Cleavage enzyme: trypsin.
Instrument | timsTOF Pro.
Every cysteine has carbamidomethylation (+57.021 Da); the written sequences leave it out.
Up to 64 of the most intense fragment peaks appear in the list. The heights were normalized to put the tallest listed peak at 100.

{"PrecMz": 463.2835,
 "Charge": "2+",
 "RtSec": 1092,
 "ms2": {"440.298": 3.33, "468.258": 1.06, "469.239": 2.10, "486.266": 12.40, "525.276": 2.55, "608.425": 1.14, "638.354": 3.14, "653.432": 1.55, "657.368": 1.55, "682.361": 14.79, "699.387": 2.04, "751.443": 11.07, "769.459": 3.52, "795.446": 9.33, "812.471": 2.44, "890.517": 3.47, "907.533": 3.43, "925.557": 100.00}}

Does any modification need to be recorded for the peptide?
No, there is none to report.

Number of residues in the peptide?
It has 8 residues.

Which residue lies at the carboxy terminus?
R = arginine.

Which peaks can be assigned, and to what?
{"486.266": "y4+", "699.387": "y6+", "812.471": "y7+", "440.298": "b4+", "751.443": "b7+", "468.258": "y4-H2O+", "469.239": "y4-NH3+", "682.361": "y6-NH3+", "795.446": "y7-NH3+", "925.557": "precursor+"}

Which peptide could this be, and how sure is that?
LLGRPVDR - 99%